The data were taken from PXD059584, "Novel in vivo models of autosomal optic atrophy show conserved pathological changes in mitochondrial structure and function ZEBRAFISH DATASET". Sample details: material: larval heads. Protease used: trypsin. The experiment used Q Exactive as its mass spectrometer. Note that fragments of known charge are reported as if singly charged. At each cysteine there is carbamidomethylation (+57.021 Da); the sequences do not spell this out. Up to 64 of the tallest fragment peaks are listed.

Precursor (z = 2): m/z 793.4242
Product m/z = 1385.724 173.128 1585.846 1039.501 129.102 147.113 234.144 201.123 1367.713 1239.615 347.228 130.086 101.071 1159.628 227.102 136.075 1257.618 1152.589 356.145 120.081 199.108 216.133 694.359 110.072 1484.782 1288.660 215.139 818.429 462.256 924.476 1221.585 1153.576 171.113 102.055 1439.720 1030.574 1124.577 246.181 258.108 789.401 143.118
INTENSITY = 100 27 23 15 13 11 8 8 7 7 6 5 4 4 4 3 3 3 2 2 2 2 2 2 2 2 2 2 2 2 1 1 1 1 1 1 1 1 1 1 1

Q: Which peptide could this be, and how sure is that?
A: TVPEELVRAEDLSK
Confidence in the match: 99%
Next best: -

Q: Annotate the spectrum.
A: 147.113 -> y1, 234.144 -> y2, 347.228 -> y3, 462.256 -> y4, 818.429 -> y7, 1030.574 -> y9, 1159.628 -> y10, 1288.660 -> y11, 1385.724 -> y12, 1484.782 -> y13, 201.123 -> b2, 1124.577 -> b10, 1239.615 -> b11, 1439.720 -> b13, 129.102 -> y1-H2O, 130.086 -> y1-NH3, 216.133 -> y2-H2O, 1367.713 -> y12-H2O, 173.128 -> a2, 1585.846 -> precursor, 199.108 -> internal PE-CO, 227.102 -> internal PE, 356.145 -> internal PEE, 102.055 -> immonium E

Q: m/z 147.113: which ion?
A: Assignment for m/z 147.113: y1, i.e. the last residue (K), charge 1+.

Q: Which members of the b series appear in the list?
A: b2, b10, b11 and b13.

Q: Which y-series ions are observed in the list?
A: y1, y2, y3, y4, y7, y9, y10, y11, y12 and y13.